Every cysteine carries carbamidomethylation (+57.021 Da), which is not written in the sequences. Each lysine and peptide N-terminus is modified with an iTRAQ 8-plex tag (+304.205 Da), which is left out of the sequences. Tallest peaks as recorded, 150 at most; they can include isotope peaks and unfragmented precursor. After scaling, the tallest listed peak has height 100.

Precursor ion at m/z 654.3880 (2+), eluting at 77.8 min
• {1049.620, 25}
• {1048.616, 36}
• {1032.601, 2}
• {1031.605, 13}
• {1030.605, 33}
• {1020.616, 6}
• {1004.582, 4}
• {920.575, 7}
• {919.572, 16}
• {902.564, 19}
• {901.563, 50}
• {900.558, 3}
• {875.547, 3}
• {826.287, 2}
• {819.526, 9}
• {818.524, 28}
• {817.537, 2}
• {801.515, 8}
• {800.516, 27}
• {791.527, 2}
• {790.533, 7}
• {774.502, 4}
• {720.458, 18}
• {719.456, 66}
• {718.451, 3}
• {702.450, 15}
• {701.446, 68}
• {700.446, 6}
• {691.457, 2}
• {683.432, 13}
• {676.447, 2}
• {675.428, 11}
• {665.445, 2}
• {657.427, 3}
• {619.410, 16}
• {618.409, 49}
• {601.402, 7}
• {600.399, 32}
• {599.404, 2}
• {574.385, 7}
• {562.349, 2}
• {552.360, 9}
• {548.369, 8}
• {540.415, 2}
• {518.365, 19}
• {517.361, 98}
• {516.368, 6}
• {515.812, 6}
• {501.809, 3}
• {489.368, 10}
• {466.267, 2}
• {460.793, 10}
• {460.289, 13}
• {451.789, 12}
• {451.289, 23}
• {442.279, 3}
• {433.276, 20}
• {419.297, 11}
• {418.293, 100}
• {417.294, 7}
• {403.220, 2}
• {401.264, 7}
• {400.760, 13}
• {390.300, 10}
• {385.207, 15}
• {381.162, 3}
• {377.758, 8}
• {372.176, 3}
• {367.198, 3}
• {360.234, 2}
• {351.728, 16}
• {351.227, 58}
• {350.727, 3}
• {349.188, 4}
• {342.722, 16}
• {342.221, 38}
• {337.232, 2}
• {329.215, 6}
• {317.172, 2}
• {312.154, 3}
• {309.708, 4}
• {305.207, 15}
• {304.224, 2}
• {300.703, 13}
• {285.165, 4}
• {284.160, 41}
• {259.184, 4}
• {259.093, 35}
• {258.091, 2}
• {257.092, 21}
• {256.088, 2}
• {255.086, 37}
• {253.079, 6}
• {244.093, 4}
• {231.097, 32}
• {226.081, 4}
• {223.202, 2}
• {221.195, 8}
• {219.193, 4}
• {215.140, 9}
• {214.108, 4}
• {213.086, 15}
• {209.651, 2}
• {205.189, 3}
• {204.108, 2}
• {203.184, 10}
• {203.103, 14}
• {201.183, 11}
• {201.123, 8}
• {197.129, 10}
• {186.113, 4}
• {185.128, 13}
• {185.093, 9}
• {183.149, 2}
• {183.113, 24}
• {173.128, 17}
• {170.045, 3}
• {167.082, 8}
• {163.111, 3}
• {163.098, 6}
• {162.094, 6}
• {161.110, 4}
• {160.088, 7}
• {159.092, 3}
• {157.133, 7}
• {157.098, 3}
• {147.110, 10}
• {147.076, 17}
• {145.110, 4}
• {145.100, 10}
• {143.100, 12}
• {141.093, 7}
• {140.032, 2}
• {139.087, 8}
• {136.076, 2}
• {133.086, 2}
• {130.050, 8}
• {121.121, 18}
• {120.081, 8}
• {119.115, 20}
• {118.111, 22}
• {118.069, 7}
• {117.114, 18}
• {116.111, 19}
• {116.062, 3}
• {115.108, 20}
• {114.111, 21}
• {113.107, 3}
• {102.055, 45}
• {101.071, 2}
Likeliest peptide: LVTTVTEIAG
P(correct): 99%
Modifications: only the fixed ones
Elemental formula: C51[13C]7H102N13[15N]O19
Calculated mass: 1306.7651 Da
Precursor mass error: -2.8 ppm
Backbone bonds with an ion: 8 of 9
Source protein: Adenylyl cyclase-associated protein 1 (CAP1, Q01518)
Residues: 466-475
Organism: Homo sapiens
Neutral mass: 1306.761 Da
Order not shown by the fragments: A9-G10
Identified fragments:
m/z 418.293: b1+
m/z 517.361: b2+
m/z 701.446: b4-H2O+
m/z 719.456: b4+
m/z 901.563: b6-H2O+
m/z 618.409: b3+
m/z 102.055: immonium E
m/z 1048.616: b7+
m/z 1030.605: b7-H2O+
m/z 231.097: internal TE
m/z 600.399: b3-H2O+
m/z 818.524: b5+
m/z 800.516: b5-H2O+
m/z 1049.620: b7+ isotope
m/z 183.113: internal VT-H2O
m/z 118.111: reporter ion
m/z 114.111: reporter ion
m/z 115.108: reporter ion
m/z 119.115: reporter ion
m/z 902.564: b6-H2O+ isotope
m/z 116.111: reporter ion
m/z 518.365: b2+ isotope
m/z 117.114: reporter ion
m/z 720.458: b4+ isotope
m/z 121.121: reporter ion
m/z 147.076: y2+
m/z 173.128: internal VT-CO
m/z 619.410: b3+ isotope
m/z 919.572: b6+
m/z 702.450: b4-H2O+ isotope
m/z 213.086: internal TE-H2O
m/z 203.103: internal TT
m/z 1031.605: b7-H2O+ isotope
m/z 185.128: internal IA
m/z 419.297: b1+ isotope
m/z 390.300: a1+
m/z 489.368: a2+
m/z 185.093: internal TT-H2O
m/z 819.526: b5+ isotope
m/z 201.123: internal VT
m/z 801.515: b5-H2O+ isotope
m/z 601.402: b3-H2O+ isotope
m/z 790.533: a5+
m/z 157.133: internal IA-CO
m/z 920.575: b6+ isotope
m/z 1020.616: a7+
m/z 113.107: reporter ion
m/z 204.108: internal TT isotope
m/z 691.457: a4+
m/z 1032.601: b7-H2O+ 2nd isotope

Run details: The specimen is from Homo sapiens. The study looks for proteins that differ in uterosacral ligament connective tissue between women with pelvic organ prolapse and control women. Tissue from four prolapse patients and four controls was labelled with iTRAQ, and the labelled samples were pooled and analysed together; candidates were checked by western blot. The sample: material: uterosacral ligament connective tissue. Enzyme used for proteolysis: trypsin. The instrument was Q Exactive.